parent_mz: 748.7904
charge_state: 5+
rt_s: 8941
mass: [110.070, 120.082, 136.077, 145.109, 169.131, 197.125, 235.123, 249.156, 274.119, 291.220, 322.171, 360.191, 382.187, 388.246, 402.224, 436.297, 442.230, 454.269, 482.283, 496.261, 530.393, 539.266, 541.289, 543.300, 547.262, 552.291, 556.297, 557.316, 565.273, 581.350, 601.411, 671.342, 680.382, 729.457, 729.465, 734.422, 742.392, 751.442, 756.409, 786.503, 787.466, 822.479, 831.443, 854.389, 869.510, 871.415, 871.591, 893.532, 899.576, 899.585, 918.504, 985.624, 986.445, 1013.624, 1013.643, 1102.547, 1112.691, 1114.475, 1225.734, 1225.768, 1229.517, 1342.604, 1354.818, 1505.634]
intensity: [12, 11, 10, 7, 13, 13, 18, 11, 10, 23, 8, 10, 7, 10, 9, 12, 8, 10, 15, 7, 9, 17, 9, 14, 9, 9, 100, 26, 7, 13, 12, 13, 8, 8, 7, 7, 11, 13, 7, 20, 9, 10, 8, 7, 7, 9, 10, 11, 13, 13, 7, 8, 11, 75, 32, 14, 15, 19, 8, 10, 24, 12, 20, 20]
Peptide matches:
1. (itraq4)-LK(itraq4)AQGLNVLELNATGDIPVYIDGADEADPHFR	90%
Error: -8.1 ppm; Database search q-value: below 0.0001; Source protein: Ribose-5-phosphate isomerase A (rpiA, B5ENJ5); Location: 60-91; Organism: Acidithiobacillus ferrooxidans; Precursor neutral mass: 3738.916 Da; Stretches of unproven order: L1-K2, A3-G5, L11-Y20, G23-A24, E26-D28, P29-R32
Marked peaks: imm. H (110.07) | imm. F (120.08) | imm. Y (136.08) | intact tag (145.11) | internal-PVY (360.19) | internal-PHF (382.19) | b2 (530.39) | y4-17 (539.27) | y4 (556.30) | b5 (786.50) | y7-17 (854.39) | y7 (871.42) | a6 (871.59) | b6 (899.59) | y8 (986.45) | b7 (1013.64) | b8 (1112.69) | y10 (1114.48) | b9 (1225.77) | y11 (1229.52) | y12 (1342.60) | b10 (1354.82)

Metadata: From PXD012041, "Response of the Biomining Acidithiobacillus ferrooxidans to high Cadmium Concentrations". Source organism: Acidithiobacillus ferrooxidans ATCC 53993. Enzymatic digestion was performed using trypsin. Spectrometer: TripleTOF 5600.